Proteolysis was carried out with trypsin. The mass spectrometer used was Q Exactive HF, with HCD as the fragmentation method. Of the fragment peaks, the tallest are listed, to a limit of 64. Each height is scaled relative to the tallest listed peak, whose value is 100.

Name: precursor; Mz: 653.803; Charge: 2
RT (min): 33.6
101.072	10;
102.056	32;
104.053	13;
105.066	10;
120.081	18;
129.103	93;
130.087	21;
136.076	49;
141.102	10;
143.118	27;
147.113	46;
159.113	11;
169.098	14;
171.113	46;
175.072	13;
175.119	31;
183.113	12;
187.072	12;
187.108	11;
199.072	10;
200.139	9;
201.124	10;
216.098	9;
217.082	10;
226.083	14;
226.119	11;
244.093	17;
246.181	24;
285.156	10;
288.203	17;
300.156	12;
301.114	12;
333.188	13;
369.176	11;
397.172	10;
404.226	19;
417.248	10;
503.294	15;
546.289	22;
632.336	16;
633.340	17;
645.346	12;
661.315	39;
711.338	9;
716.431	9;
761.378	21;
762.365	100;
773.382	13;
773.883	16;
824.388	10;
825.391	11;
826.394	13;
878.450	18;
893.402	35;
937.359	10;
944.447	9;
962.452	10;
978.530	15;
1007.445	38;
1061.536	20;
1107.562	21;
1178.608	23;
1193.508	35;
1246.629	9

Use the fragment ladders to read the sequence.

The precursor is at m/z 653.803, its charge is 2+, and its neutral mass is 1305.591 Da.

y series, read from the C-terminus, beginning at water plus a proton (19.018):
y1 175.119: +156.101 = R
y2 288.203: +113.084 = L/I
y3 417.248: +129.045 = E
y4 546.289: +129.041 = E
y5 661.315: +115.026 = D
y6 762.365: +101.050 = T
y7 893.402: +131.037 = M
y8 1007.445: +114.043 = N
y? 1193.508: +186.063 = maybe W, or A + D, or E + G; order not shown
Step from the final y ion to the whole peptide (MH+): 113.09 = L/I

We read the b series from the N-terminus, starting from a proton (1.007):
b2 171.113: +170.106 = maybe A + V, or G + L/I; order not shown
b3 300.156: +129.043 = E

Between the cleavages of b 171.113 and y 1193.508, by the precursor mass: 57.02 = G

Spectrum assigned to LGENMTDEELR (calc. 1305.587 Da). The steps do not tell L from I, so the letters chosen there are not shown by the ladders.

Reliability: very strong
Fragment ions:
102.056 E immonium
104.053 M immonium
143.118 a_2
171.113 b_2
175.119 y_1
288.203 y_2
300.156 b_3
301.114 int(GEN)
397.172 b_4-NH3
417.248 y_3
546.289 y_4
661.315 y_5
762.365 y_6
893.402 y_7
1007.445 y_8
1193.508 y_10